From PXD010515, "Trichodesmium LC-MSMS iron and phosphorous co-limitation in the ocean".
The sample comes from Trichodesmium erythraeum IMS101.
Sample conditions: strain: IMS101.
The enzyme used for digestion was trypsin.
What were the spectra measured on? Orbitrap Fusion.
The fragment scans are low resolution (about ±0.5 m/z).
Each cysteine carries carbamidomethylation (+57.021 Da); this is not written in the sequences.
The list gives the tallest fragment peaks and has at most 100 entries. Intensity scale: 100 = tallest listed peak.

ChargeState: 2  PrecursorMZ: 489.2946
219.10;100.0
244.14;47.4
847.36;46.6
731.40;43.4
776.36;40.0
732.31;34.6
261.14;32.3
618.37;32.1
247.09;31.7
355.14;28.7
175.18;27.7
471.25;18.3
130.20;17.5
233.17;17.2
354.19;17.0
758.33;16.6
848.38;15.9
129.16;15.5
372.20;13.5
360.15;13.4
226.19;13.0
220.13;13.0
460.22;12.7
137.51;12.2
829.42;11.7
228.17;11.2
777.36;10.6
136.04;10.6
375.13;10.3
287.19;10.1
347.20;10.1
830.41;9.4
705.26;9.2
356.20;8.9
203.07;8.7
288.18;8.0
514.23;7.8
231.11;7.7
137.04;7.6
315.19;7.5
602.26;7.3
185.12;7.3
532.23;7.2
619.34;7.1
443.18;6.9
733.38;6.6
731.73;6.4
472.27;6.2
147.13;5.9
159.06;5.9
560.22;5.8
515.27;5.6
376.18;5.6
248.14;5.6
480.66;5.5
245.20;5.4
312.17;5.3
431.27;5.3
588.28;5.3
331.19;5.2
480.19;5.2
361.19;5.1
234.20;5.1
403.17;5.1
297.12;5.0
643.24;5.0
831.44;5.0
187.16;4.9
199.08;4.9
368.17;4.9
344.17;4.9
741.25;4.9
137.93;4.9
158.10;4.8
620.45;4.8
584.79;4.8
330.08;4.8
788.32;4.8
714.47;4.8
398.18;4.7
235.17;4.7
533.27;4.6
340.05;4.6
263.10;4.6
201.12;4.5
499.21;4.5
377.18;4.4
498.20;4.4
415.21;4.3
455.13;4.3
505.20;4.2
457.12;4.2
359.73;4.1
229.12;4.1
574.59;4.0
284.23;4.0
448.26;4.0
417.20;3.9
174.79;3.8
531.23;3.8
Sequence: FVLFVQPK (0.99)
Calculated mass: 976.5746 Da
Error: +0.1 ppm
Intensity explained: 37%
Cleavages seen: 6 of 7
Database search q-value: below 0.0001
From protein: Xaa-Pro aminopeptidase (Tery_4599, Q10VZ9)
Protein's organism: Trichodesmium erythraeum
Observed mass: 976.575 Da
Stretches of unproven order: F1-V2
Assigned peaks: 219.10 -> a2 | 244.14 -> y2 | 731.40 -> y6 | 618.37 -> y5 | 247.09 -> b2 | 355.14 -> y3-NH3 | 471.25 -> y4 | 354.19 -> y3-H2O | 129.16 -> y1-H2O | 372.20 -> y3 | 360.15 -> b3 | 226.19 -> y2-H2O | 356.20 -> y3-NH3 M+1 | 619.34 -> y5 M+1 | 472.27 -> y4 M+1 | 147.13 -> y1 | 588.28 -> b5-H2O